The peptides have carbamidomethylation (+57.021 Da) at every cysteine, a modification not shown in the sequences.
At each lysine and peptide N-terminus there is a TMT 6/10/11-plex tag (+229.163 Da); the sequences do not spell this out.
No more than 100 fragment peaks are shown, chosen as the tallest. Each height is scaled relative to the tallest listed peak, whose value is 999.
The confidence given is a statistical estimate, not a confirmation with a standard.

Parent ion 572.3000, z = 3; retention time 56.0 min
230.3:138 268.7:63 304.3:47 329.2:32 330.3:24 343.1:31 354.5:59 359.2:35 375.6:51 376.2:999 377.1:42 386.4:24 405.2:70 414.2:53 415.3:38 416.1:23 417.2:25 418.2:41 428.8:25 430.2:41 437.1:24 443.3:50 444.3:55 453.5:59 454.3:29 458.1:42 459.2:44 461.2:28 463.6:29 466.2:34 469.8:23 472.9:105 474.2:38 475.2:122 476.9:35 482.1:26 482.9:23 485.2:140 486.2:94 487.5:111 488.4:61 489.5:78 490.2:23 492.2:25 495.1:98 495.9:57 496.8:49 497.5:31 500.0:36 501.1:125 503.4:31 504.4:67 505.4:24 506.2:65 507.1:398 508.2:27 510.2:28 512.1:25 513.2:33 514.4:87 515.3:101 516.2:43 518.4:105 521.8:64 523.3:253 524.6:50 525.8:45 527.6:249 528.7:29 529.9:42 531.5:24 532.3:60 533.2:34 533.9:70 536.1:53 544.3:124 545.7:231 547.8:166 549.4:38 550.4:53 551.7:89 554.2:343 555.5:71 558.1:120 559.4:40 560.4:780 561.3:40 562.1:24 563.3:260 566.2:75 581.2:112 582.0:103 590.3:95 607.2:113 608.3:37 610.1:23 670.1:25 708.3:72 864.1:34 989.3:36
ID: LPSTPT[+79.9663]TTACK
Reliability: possible
Competing matches: LPSTPTT[+79.9663]TACK, unlikely; LPST[+79.9663]PTTTACK, unlikely
Source protein: La-related protein 4B (Larp4b, Q6A0A2) | Organism: Mus musculus | Observed mass: 1713.878 Da
Interpreted peaks for the leading candidate:
y1 376.2
b8-H2O^2 or y8-H3PO4^2 545.7
y7^2 544.3
y3 607.2
b9-H2O^2 581.2
y2-H2O 518.4
b9^2 or y3-NH3 590.3
y4 708.3
y1 iso1 377.1
y3 iso1 608.3

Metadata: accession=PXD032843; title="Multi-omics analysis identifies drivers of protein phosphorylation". Sample organism: Mus musculus. The sample: strain: Collaborative Cross strains (mixed in multiplex); material: liver; treatment: fasted 6 hours; extract: Fe-NTA phosphopeptide enrichment; multiplexed samples: male and female mice of 58 Collaborative Cross strains plus pooled reference. The digestion used trypsin. How were the ions fragmented? By CID. The fragment scans are low resolution (about ±0.5 m/z).